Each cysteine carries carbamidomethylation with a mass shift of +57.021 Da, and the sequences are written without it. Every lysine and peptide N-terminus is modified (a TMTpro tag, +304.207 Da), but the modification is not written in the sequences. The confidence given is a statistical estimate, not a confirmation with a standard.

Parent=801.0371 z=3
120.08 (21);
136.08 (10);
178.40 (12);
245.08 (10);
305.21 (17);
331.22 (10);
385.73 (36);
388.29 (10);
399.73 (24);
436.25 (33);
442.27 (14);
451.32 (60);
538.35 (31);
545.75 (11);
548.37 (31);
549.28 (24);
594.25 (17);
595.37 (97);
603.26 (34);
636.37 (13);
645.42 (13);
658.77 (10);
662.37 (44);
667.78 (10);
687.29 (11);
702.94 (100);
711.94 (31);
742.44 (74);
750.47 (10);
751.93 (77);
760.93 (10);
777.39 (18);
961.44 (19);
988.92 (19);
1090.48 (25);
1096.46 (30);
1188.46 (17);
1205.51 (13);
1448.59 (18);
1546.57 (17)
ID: EDIDS[+79.9663]DEDEGGLFGSK (99%)
Modifications: phosphorylation on S5 | Elemental formula: C86[13C]14H156N19[15N]4O42P | Theoretical neutral mass: 2400.0867 Da | Precursor error: +1.2 ppm | Explained intensity: 47% | Backbone bonds with an ion: 9 of 15 | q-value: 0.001 | From protein: U3 small nucleolar ribonucleoprotein protein MPP10 (MPHOSPH10, O00566) | Protein positions: 238-253 | Taxon: Homo sapiens | Cleavage: one end was not made by the enzyme | Order not fixed by the main ion series: E1-D2, S5-E7, D8-G11
Peak annotations: 120.08 (F immonium) | 245.08 (internal DE) | 305.21 (intact tag) | 451.32 (y1) | 538.35 (y2) | 549.28 (b2) | 595.37 (y3) | 662.37 (b3) | 742.44 (y4) | 777.39 (b4) | 961.44 (b6-H3PO4) | 1090.48 (b7-H3PO4) | 1188.46 (b7) | 1205.51 (b8-H3PO4) | 1448.59 (b11-H3PO4) | 1546.57 (b11)

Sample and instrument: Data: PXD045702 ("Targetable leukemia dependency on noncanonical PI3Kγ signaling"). Origin (species): Homo sapiens. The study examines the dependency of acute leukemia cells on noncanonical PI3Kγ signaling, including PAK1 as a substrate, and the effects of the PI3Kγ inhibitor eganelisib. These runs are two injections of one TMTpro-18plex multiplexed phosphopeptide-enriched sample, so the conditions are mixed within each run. Recorded for this sample: extract: phosphopeptide enrichment (Fe-NTA). The sample was digested using trypsin. These are HCD spectra acquired on Orbitrap Fusion Lumos.